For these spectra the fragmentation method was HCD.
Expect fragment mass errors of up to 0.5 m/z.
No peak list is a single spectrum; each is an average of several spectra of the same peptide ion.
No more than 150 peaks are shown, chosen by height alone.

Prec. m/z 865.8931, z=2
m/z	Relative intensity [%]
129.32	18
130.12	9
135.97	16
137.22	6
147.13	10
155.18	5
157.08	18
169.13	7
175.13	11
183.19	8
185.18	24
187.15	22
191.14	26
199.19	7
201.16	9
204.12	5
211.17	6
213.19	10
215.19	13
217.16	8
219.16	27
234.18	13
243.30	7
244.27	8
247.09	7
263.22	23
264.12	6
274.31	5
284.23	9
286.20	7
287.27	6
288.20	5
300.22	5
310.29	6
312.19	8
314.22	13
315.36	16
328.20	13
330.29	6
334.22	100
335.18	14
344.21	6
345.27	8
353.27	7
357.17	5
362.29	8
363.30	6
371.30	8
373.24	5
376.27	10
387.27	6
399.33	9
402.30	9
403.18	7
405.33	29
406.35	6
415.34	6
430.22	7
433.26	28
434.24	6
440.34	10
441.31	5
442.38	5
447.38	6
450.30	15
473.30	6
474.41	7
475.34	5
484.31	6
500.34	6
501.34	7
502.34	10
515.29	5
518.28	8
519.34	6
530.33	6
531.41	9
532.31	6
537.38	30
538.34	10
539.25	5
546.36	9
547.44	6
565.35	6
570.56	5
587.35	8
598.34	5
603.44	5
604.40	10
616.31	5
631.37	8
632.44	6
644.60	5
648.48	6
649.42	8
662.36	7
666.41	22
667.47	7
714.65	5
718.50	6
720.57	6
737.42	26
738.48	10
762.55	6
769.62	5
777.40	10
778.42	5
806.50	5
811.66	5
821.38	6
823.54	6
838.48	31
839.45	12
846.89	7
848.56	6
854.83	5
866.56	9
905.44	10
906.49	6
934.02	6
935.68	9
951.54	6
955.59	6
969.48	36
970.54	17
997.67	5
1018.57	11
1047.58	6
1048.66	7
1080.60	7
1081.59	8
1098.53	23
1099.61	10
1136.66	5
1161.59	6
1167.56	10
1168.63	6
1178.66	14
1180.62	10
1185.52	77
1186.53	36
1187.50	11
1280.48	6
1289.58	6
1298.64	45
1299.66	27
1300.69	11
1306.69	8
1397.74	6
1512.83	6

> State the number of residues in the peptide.
Residue count: 16.

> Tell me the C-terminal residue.
K, lysine.

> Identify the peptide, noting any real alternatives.
AFDVLSEMTAESSESK [high, 99%]

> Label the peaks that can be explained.
147.13 = y(1) | 234.18 = y(2) | 363.30 = y(3) | 450.30 = y(4) | 537.38 = y(5) | 666.41 = y(6) | 737.42 = y(7) | 838.48 = y(8) | 969.48 = y(9) | 1098.53 = y(10) | 1185.52 = y(11) | 1298.64 = y(12) | 1397.74 = y(13) | 1512.83 = y(14) | 219.16 = b(2) | 334.22 = b(3) | 433.26 = b(4) | 546.36 = b(5) | 762.55 = b(7) | 217.16 = y(2)-NH3 | 345.27 = y(3)-H2O | 649.42 = y(6)-NH3 | 951.54 = y(9)-H2O | 1080.60 = y(10)-H2O | 1081.59 = y(10)-NH3 | 1167.56 = y(11)-H2O | 201.16 = b(2)-H2O | 415.34 = b(4)-H2O | 1047.58 = b(10)-H2O | 191.14 = a(2) | 405.33 = a(4) | 518.28 = a(5) | 434.24 = b(4) iso1 | 538.34 = y(5) iso1 | 667.47 = y(6) iso1 | 738.48 = y(7) iso1 | 839.45 = y(8) iso1 | 970.54 = y(9) iso1 | 1099.61 = y(10) iso1 | 1186.53 = y(11) iso1 | 1299.66 = y(12) iso1

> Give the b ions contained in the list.
b2, b3, b4, b5 and b7.

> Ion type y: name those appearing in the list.
y1, y2, y3, y4, y5, y6, y7, y8, y9, y10, y11, y12, y13 and y14.

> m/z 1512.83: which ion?
The m/z 1512.83 peak is y(14), meaning the last 14 residues (DVLSEMTAESSESK), charge 1+.